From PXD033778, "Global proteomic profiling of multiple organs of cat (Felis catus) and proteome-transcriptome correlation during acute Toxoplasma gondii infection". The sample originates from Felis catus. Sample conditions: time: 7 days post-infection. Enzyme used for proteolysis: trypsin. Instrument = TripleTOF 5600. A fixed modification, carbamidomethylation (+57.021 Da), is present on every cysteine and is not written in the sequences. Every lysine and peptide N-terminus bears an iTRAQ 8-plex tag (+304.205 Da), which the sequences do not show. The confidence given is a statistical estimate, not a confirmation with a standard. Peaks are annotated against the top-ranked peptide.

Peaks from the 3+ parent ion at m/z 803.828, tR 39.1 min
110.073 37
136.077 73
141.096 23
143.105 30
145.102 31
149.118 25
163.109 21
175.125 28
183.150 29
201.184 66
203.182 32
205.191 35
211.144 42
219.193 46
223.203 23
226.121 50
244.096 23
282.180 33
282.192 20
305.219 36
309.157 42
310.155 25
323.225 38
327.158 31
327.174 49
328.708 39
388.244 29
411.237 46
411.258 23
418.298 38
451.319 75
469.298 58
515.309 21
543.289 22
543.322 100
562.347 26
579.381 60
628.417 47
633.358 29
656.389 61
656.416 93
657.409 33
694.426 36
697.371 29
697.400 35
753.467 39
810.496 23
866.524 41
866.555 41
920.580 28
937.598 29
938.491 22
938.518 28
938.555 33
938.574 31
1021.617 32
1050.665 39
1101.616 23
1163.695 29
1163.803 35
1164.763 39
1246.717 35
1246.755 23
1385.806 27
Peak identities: 451.319: y1 +K | 579.381: y2 +Q | 920.580: y5 +LLD | 1021.617: y6 +T | 1246.717: y8 +PQ | 543.322: b2 +TH | 656.416: b3 +L | 328.708: b3^2 | 753.467: b4 +P | 866.555: b5 +L | 937.598: b6 +A | 469.298: b6^2 | 1050.665: b7 +L | 562.347: y2-NH3 | 628.417: a3 | 110.073: imm(H)
Sequence: THLPLALLPQTLLDQK, near certain
Modifications: only the fixed ones
Molecular formula: C97[13C]14H189N27[15N]2O29
Monoisotopic mass: 2408.4616 Da
Share of listed intensity explained: 33%
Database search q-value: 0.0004
Taxon: Felis catus
Neutral mass: 2408.462 Da
Order taken from the database: T1-H2, P9-Q10, L12-D14